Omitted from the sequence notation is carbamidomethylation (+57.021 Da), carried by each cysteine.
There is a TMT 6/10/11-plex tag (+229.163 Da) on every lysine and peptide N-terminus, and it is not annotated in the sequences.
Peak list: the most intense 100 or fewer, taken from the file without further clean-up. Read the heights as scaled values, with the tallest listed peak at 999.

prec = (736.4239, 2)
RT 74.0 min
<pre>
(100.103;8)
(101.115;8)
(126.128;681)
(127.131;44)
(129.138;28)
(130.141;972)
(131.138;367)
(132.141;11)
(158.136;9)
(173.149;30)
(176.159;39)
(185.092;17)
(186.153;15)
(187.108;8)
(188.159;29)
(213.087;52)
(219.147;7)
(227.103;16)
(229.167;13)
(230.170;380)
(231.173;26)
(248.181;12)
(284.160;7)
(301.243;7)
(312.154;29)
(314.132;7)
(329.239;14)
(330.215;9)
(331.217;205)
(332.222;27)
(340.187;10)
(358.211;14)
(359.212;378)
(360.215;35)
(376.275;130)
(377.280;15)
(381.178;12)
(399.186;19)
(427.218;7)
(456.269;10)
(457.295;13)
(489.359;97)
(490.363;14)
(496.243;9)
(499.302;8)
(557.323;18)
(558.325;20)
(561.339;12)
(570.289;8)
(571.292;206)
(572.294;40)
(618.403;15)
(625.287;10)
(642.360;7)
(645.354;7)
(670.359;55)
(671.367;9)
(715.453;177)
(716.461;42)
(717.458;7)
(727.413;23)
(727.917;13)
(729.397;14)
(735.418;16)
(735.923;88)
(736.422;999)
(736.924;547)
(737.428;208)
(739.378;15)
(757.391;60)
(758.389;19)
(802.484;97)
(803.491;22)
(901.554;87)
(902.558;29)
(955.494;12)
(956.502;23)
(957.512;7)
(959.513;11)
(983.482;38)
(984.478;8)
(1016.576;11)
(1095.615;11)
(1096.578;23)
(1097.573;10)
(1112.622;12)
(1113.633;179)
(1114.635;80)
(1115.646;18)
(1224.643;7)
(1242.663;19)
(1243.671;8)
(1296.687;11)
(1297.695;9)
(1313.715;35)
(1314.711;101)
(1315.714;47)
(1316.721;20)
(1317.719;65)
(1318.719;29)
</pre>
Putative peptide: EPDVSPEIK, 75%; or EPDVSPELK, 25%
Mass alone cannot separate the I and L versions.
Observed mass: 1470.833 Da
Ions assigned, assuming the first:
736.422,precursor++
130.141,reporter ion
126.128,reporter ion
736.924,precursor++ isotope
230.170,intact tag
359.212,b1
131.138,reporter ion
737.428,precursor++ 2nd isotope
571.292,b3
331.217,a1
1113.633,y8
715.453,y4
376.275,y1
489.359,y2
802.484,y5
901.554,y6
1114.635,y8 isotope
757.391,b5
670.359,b4
213.087,internal PD
127.131,reporter ion
716.461,y4 isotope
572.294,b3 isotope
983.482,b7
360.215,b1 isotope
312.154,internal PDV
902.558,y6 isotope
129.138,reporter ion
332.222,a1 isotope
231.173,intact tag isotope
1096.578,b8
727.413,precursor-H2O++
803.491,y5 isotope
758.389,b5 isotope
399.186,internal PDVS
557.323,y8++
1115.646,y8 2nd isotope
185.092,internal SP
227.103,internal PE
618.403,y3
739.378,b5-H2O
377.280,y1 isotope
490.363,y2 isotope
729.397,a5
727.917,precursor-H2O++ isotope
955.494,a7
1095.615,y8-H2O
1016.576,y7
132.141,reporter ion isotope
1097.573,b8 isotope
340.187,internal PEI
456.269,b2
671.367,b4 isotope
187.108,internal VS
984.478,b7 isotope
642.360,a4
717.458,y4 2nd isotope
314.132,internal SPE
427.218,internal SPEI
284.160,internal VSP

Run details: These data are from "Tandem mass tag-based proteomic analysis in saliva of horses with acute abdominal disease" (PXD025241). Sample species: Equus caballus. Conditions of this sample: material: saliva; mixed conditions: acute abdominal disease and healthy horses with pooled internal standard. Proteolysis was carried out with trypsin. The measurements were made on Q Exactive Plus.